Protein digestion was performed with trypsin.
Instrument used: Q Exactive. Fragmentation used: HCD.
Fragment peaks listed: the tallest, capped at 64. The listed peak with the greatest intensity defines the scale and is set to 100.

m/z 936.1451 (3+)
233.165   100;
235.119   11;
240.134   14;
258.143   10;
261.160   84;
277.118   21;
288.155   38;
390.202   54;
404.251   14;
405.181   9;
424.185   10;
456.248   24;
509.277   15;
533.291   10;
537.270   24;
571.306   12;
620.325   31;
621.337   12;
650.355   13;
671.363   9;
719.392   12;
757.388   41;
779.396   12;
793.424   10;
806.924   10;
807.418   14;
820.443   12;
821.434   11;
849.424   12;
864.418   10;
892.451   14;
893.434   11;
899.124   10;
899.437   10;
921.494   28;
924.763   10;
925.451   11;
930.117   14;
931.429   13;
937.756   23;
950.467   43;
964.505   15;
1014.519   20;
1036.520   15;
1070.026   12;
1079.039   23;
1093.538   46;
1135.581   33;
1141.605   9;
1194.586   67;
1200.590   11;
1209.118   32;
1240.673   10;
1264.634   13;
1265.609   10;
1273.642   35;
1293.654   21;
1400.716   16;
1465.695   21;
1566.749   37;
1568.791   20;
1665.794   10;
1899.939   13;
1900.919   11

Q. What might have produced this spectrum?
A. LFEFLEKPHVTGDVTGDTTVSEKEK
Estimated probability: 99%
Runners-up: none

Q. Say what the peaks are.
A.
ion	m/z
y3	404.251
y4	533.291
y5	620.325
y6	719.392
y7	820.443
y8	921.494
y9	1036.520
y10	1093.538
y11	1194.586
y12	1293.654
y14	1465.695
y15	1566.749
y18	1899.939
y18++	950.467
y19++	1014.519
y20++	1079.039
y21++	1135.581
y22++	1209.118
y23++	1273.642
y23+++	849.424
b2	261.160
b3	390.202
b4	537.270
b5	650.355
b6	779.396
b9	1141.605
b9++	571.306
b10	1240.673
b11++	671.363
b13++	757.388
b14++	806.924
y2-H2O	258.143
y17-NH3++	893.434
y20-H2O++	1070.026
y22-NH3++	1200.590
y23-H2O++	1264.634
a2	233.165
a4	509.277
internal PH	235.119
internal FE	277.118
internal TVS	288.155
internal FEF	424.185
b14++ 13C	807.418